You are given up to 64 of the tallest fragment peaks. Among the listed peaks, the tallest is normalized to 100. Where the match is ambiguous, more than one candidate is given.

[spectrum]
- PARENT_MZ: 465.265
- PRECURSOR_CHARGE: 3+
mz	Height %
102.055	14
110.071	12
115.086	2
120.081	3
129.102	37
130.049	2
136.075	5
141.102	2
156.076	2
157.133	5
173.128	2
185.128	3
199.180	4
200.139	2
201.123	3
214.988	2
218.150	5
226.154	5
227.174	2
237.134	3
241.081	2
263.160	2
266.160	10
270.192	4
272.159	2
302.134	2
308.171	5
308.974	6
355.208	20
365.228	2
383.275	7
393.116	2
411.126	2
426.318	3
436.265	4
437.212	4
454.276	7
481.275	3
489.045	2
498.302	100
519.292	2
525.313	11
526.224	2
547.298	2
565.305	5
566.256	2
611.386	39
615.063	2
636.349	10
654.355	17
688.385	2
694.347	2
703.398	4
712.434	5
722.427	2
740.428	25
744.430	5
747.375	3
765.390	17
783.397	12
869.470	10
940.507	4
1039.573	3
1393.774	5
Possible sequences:
- RLLDIEEAVHKA (very high, 99%)
Modifications: none | Chemical formula: C61H104N18O19 | Backbone bonds with an ion: 9 of 11 | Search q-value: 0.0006
Ion assignments: 102.055 immonium E | 110.071 immonium H | 199.180 LL-CO internal | 200.139 y2-H2O | 201.123 y2-NH3 | 218.150 y2 | 227.174 LL internal | 237.134 VH internal | 263.160 y5 2+ | 266.160 HK internal | 270.192 b2 | 308.171 AVH internal | 355.208 y3 | 365.228 VHK internal | 383.275 b3 | 436.265 y4-H2O | 437.212 EAVH internal | 454.276 y4 | 481.275 b4-NH3 | 498.302 b4 | 525.313 y5 | 611.386 b5 | 636.349 y6-H2O | 654.355 y6 | 712.434 a6 | 740.428 b6 | 765.390 y7-H2O | 783.397 y7 | 869.470 b7 | 940.507 b8 | 1039.573 b9 | 1393.774 precursor

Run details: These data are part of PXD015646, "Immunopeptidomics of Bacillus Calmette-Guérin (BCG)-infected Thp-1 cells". Sample conditions: organism: Homo sapiens infected with Mycobacterium bovis BCG; strain: THP-1; material: macrophage-like cells (PMA-differentiated); treatment: infection with BCG-GFP; extract: HLA class I-bound peptides (W6/32 immunoprecipitation); fraction: pooled even HPLC fractions. These are peptides measured without any protease digest. Spectra from Orbitrap Fusion Lumos.